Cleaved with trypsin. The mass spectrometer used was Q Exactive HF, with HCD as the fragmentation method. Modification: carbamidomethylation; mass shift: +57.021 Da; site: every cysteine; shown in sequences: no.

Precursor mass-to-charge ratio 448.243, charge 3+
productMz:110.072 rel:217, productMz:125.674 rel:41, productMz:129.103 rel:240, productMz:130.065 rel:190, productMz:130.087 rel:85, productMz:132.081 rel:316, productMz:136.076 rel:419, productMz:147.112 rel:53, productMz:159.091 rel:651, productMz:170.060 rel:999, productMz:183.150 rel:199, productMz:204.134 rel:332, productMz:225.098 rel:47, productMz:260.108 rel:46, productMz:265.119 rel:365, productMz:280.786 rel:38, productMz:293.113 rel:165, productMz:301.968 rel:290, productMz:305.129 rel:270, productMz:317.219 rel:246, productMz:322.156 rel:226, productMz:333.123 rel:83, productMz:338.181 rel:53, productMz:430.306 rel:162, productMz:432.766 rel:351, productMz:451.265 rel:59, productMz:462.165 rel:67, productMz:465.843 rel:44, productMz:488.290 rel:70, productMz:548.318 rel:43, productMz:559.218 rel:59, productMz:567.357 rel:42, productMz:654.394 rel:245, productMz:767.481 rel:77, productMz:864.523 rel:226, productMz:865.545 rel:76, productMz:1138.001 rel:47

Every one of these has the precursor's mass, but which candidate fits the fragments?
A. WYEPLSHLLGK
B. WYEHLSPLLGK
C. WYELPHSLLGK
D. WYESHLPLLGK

Answer: A
Number of matched b and y ions: 9 for A, 6 for B, 7 for C and 6 for D.

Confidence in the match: confident
What each peak is:
mz,ion
110.07,immonium H
129.10,y1-18
130.09,y1-17
136.08,immonium Y
147.11,y1
159.09,immonium W
204.13,y2
225.10,internal SH
265.12,internal YE-28
293.11,internal YE
317.22,y3
322.16,a2
338.18,internal LSH
430.31,y4
432.77,y8^2+
451.27,internal LSHL
488.29,y9-18^2+
548.32,internal PLSHL
567.36,y5
654.39,y6
767.48,y7
864.52,y8